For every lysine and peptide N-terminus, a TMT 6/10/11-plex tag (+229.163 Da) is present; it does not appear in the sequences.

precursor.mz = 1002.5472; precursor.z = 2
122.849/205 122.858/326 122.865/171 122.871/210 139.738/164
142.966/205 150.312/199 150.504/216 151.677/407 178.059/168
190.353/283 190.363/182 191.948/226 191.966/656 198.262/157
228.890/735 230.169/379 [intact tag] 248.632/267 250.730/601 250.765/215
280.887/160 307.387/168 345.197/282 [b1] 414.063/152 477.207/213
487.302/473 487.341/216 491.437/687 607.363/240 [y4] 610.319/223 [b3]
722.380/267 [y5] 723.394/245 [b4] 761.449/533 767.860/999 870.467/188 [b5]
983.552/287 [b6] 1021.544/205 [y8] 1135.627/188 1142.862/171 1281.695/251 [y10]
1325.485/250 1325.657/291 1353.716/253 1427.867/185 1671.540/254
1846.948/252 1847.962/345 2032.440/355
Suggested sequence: DQHLFLALDDGSSK
Confidence: 99%
Close rivals: -
Elemental formula: C83[13C]8H144N20[15N]2O28
Monoisotopic mass: 2003.0730 Da
Cleavages seen: 7 of 13
Source protein: Iron-sulfur cluster biosynthesis family protein (BWR10_13745, A0A2A5L652)
Protein positions: 20-33
Organism: Lacticaseibacillus rhamnosus
Residues the ladder does not order: Q2-H3, A7-D9, G11-K14

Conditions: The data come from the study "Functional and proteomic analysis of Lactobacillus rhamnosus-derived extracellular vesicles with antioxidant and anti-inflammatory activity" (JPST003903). Organism of origin: Lacticaseibacillus rhamnosus. Conditions of this sample: strain: BS-Pro-8 (KCTC 15876BP); material: bacterial vesicles (extracellular vesicles and cell-derived vesicles, pooled); method: TMT 6-plex, nano-LC C18, Orbitrap Exploris 480; tmt channels: extracellular vesicles and cell-derived vesicles. Protease used: trypsin. The data were collected using HCD fragmentation.